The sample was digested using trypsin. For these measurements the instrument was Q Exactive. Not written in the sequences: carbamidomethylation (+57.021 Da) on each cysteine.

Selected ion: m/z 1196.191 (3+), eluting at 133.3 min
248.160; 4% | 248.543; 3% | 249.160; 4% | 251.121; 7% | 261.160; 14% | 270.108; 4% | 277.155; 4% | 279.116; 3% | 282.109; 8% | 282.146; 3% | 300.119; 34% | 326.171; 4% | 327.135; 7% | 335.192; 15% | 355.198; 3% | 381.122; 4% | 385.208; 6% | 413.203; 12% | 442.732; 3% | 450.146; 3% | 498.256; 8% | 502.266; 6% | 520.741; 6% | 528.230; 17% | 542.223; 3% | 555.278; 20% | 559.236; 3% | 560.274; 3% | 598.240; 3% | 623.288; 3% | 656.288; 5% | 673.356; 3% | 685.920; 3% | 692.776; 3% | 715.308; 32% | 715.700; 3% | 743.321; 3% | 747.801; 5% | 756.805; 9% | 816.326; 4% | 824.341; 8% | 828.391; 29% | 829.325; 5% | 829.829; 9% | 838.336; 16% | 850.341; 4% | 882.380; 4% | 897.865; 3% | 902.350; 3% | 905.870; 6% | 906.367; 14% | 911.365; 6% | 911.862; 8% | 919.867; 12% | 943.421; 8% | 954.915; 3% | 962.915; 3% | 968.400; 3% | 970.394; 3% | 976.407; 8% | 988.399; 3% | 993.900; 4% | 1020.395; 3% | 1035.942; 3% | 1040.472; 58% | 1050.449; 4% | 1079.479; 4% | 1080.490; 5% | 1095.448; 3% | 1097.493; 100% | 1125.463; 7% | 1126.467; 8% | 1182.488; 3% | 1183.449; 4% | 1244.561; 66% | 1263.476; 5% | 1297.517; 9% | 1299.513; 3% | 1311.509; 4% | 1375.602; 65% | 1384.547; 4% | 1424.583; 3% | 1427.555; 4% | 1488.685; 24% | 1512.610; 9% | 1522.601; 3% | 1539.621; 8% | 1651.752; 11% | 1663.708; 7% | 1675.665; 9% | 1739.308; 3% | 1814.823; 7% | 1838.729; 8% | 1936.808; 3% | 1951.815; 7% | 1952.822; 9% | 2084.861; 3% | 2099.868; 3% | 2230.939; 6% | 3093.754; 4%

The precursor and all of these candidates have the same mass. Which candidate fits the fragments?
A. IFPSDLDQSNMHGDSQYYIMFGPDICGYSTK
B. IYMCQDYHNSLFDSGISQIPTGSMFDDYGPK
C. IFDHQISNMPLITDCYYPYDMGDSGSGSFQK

A

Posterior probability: 99%
Annotation:
  248.160 y2+
  335.192 y3+
  498.256 y4+
  555.278 y5+
  715.308 y6+
  828.391 y7+
  943.421 y8+
  1040.472 y9+
  520.741 y9++
  1097.493 y10+
  1244.561 y11+
  1375.602 y12+
  1488.685 y13+
  1651.752 y14+
  1814.823 y15+
  1663.708 y29++
  261.160 b2+
  560.274 b5+
  673.356 b6+
  1079.479 y10-H2O+
  249.160 YI-CO internal
  251.121 MF-CO internal
  270.108 GPD internal
  277.155 YI internal
  279.116 MF internal
  282.109 PSD-H2O internal
  300.119 PSD internal
  326.171 PDI internal
  327.135 YY internal
  381.122 CGY internal
  413.203 PSDL internal
  528.230 PSDLD internal
  542.223 SQYY internal
  656.288 PSDLDQ internal
  1080.490 y10-H2O+ 13C